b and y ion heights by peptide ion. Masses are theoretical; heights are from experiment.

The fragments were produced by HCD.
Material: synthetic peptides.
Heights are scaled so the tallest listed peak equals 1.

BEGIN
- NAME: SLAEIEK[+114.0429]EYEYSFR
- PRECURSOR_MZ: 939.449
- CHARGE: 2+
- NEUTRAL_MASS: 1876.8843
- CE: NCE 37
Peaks
(201.1234, 1.000) (b2)
(1364.6117, 0.870) (y9)
(993.4312, 0.840) (y7)
(864.3887, 0.810) (y6)
(272.1605, 0.700) (b3)
(1235.5691, 0.660) (y8)
(572.2827, 0.590) (y4)
(401.2031, 0.440) (b4)
(1477.6958, 0.400) (y10)
(701.3253, 0.340) (y5)
(409.2194, 0.310) (y3)
(175.1190, 0.270) (y1)
(1606.7384, 0.140) (y11)
(1677.7755, 0.140) (y12)
(322.1874, 0.120) (y2)
(514.2871, 0.050) (b5)
(618.2882, 0.050) (y8^2+)
(643.3297, 0.020) (b6)
(682.8095, 0.010) (y9^2+)
END

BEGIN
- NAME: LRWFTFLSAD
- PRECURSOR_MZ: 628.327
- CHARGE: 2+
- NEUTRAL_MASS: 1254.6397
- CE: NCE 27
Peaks
(964.5403, 1.000) (b7)
(851.4563, 0.790) (b6)
(205.0819, 0.680) (y2)
(1051.5724, 0.620) (b8)
(292.1139, 0.370) (y3)
(704.3879, 0.240) (b5)
(134.0448, 0.200) (y1)
(526.2898, 0.170) (b8^2+)
(405.1980, 0.160) (y4)
(603.3401, 0.160) (b4)
(482.7738, 0.140) (b7^2+)
(426.2318, 0.090) (b6^2+)
(552.2664, 0.050) (y5)
(1122.6095, 0.050) (b9)
(352.6976, 0.030) (b5^2+)
END

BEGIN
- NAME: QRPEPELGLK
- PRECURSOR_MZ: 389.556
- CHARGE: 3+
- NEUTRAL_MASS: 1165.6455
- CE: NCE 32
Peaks
(511.2623, 1.000) (b4)
(430.3024, 0.988) (y4)
(147.1128, 0.953) (y1)
(317.2183, 0.917) (y3)
(656.3978, 0.565) (y6)
(285.1670, 0.400) (b2)
(559.3450, 0.329) (y5)
(328.7025, 0.306) (y6^2+)
(260.1969, 0.271) (y2)
(737.3577, 0.247) (b6)
(304.6612, 0.106) (b5^2+)
(382.2197, 0.094) (b3)
(256.1348, 0.071) (b4^2+)
(519.8007, 0.071) (y9^2+)
(191.6135, 0.047) (b3^2+)
(215.6548, 0.047) (y4^2+)
(608.3151, 0.035) (b5)
(882.4931, 0.035) (y8)
(143.0871, 0.024) (b2^2+)
(785.4404, 0.024) (y7)
END

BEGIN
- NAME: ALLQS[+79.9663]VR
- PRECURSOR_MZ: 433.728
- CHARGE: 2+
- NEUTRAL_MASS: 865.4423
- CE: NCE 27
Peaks
(682.3284, 1.000) (y5)
(185.1284, 0.690) (b2)
(341.6678, 0.480) (y5^2+)
(441.1857, 0.230) (y3)
(569.2443, 0.210) (y4)
(274.1874, 0.180) (y2)
(398.2098, 0.120) (y6^2+)
(175.1190, 0.110) (y1)
(298.2125, 0.070) (b3)
(795.4124, 0.040) (y6)
(285.1258, 0.030) (y4^2+)
END

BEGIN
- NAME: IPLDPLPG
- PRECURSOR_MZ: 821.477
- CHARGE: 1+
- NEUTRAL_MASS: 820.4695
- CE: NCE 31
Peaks
(173.0921, 1.000) (y2)
(439.2551, 0.960) (b4)
(649.3920, 0.870) (b6)
(536.3079, 0.850) (b5)
(211.1441, 0.490) (b2)
(383.2289, 0.260) (y4)
(324.2282, 0.190) (b3)
(708.3926, 0.190) (y7)
(498.2558, 0.070) (y5)
(286.1761, 0.050) (y3)
END

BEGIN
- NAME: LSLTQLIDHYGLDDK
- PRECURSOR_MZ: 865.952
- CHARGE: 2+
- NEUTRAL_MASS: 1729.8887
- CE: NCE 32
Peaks
(1075.5055, 1.000) (y9)
(962.4214, 0.910) (y8)
(1188.5895, 0.840) (y10)
(262.1397, 0.750) (y2)
(847.3945, 0.690) (y7)
(547.2722, 0.540) (y5)
(709.3515, 0.540) (y12^2+)
(710.3356, 0.520) (y6)
(201.1234, 0.430) (b2)
(1417.6958, 0.400) (y12)
(809.4096, 0.360) (y14^2+)
(765.8936, 0.320) (y13^2+)
(377.1667, 0.310) (y3)
(147.1128, 0.260) (y1)
(1316.6481, 0.260) (y11)
(543.3137, 0.240) (b5)
(415.2551, 0.220) (b4)
(1469.7634, 0.200) (b13)
(656.3978, 0.150) (b6)
(490.2508, 0.120) (y4)
(1021.5677, 0.120) (b9)
(314.2074, 0.110) (b3)
(1184.6310, 0.090) (b10)
(1241.6525, 0.090) (b11)
(1354.7366, 0.090) (b12)
(658.8277, 0.080) (y11^2+)
(594.7984, 0.070) (y10^2+)
(884.5088, 0.070) (b8)
(1530.7799, 0.060) (y13)
(1584.7904, 0.050) (b14)
(1617.8119, 0.030) (y14)
(769.4818, 0.020) (b7)
END

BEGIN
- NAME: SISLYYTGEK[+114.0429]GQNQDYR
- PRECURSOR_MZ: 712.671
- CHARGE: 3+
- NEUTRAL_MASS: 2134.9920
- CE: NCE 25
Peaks
(968.4452, 1.000) (y15^2+)
(868.3871, 0.700) (y13^2+)
(786.8555, 0.630) (y12^2+)
(201.1234, 0.400) (b2)
(705.3239, 0.380) (y11^2+)
(880.3907, 0.330) (y7)
(288.1554, 0.190) (b3)
(654.8000, 0.180) (y10^2+)
(695.3107, 0.170) (y5)
(924.9292, 0.170) (y14^2+)
(338.1823, 0.140) (y2)
(1308.5928, 0.130) (y10)
(581.2678, 0.110) (y4)
(1409.6404, 0.080) (y11)
(453.2092, 0.070) (y3)
(1122.5287, 0.070) (y8)
(175.1190, 0.060) (y1)
(561.7679, 0.060) (y8^2+)
(823.3693, 0.060) (y6)
(401.2395, 0.050) (b4)
(626.2892, 0.030) (y9^2+)
(564.3028, 0.020) (b5)
END